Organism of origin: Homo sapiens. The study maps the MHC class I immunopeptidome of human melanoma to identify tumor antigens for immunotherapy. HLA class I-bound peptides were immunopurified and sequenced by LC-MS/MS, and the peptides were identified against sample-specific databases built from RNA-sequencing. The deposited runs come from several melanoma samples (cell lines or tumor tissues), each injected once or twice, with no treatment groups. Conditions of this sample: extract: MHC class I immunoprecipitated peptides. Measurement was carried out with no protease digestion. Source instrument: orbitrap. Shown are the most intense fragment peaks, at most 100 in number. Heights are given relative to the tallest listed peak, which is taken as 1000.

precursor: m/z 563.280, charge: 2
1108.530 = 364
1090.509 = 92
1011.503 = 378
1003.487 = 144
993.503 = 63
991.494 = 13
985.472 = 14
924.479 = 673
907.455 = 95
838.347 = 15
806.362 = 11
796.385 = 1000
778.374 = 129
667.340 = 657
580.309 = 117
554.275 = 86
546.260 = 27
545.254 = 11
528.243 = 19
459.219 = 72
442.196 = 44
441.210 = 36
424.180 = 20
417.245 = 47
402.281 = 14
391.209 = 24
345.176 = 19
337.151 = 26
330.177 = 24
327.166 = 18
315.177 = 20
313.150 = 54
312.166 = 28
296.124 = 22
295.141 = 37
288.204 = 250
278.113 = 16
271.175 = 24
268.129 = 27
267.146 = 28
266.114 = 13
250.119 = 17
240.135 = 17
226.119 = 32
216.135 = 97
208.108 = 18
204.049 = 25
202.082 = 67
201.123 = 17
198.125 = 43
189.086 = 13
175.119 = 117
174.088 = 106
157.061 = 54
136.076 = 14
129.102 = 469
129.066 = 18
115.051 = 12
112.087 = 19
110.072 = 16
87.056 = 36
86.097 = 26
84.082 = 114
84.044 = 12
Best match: NSKESYELR (very high, 99%)
Modified residues: none
Matched intensity: 73%
Backbone bonds with an ion: 8 of 8
Species: Homo sapiens
Ion assignments: 84.044 -> Imm-E-H2O | 84.082 -> Imm-K-NH3 | 86.097 -> Imm-L/I | 87.056 -> a1 | 112.087 -> Imm-R-NH3 | 136.076 -> Imm-Y | 174.088 -> a2 | 175.119 -> y1 | 198.125 -> SK-H2O internal | 202.082 -> b2 | 216.135 -> SK internal | 271.175 -> y2-NH3 | 288.204 -> y2 | 312.166 -> b3-H2O | 313.150 -> b3-NH3 | 327.166 -> SKE-H2O internal | 330.177 -> b3 | 345.176 -> SKE internal | 417.245 -> y3 | 441.210 -> b4-H2O | 442.196 -> b4-NH3 | 459.219 -> b4 | 528.243 -> b5-H2O | 554.275 -> parent-H2O++ | 580.309 -> y4 | 667.340 -> y5 | 778.374 -> y6-H2O | 796.385 -> y6 | 907.455 -> y7-NH3 | 924.479 -> y7 | 993.503 -> y8-H2O | 1011.503 -> y8